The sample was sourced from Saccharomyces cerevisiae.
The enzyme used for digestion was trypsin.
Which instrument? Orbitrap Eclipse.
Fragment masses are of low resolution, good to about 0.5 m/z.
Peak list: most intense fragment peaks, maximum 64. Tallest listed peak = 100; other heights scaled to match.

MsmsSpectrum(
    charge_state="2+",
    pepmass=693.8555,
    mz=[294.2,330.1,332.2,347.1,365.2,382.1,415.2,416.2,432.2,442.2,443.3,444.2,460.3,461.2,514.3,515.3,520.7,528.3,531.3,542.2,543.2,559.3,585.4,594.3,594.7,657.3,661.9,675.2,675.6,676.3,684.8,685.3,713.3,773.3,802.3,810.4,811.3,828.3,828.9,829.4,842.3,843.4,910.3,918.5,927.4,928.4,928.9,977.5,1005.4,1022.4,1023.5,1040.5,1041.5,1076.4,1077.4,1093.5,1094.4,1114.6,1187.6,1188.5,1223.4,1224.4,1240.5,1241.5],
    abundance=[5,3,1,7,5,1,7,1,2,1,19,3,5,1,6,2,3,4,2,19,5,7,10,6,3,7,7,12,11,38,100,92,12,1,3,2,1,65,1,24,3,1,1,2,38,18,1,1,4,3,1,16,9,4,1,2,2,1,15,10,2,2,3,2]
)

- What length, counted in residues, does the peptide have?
  Its length is 12 residues.

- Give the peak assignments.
  684.8 -> prec-H2O 2+, 828.3 -> y7, 927.4 -> y8, 542.2 -> b5-NH3, 443.3 -> b4-NH3, 928.4 -> y8 isotope, 1040.5 -> y9, 1187.6 -> y10, 713.3 -> y6, 1188.5 -> y10 isotope, 585.4 -> y5 or y10-H2O 2+, 1041.5 -> y9 isotope, 559.3 -> b5, 657.3 -> b6-NH3, 594.3 -> y10 2+, 543.2 -> b5-NH3 isotope, 460.3 -> b4, 365.2 -> y3, 294.2 -> y2, 1005.4 -> b9-NH3, 528.3 -> y4, 1076.4 -> b10-NH3, 330.1 -> b3-NH3, 842.3 -> b8-NH3, 802.3 -> b7, 444.2 -> b4-NH3 isotope, 1022.4 -> b9, 520.7 -> y9 2+, 1093.5 -> b10, 461.2 -> b4 isotope, 442.2 -> b4-H2O, 843.4 -> b8-NH3 isotope, 1077.4 -> b10-NH3 isotope

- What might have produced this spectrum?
  QAFLVDQGYAFK, probability 99%

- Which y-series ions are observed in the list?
  y2, y3, y4, y6, y7, y8, y9 and y10.

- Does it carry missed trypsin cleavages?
  No, none.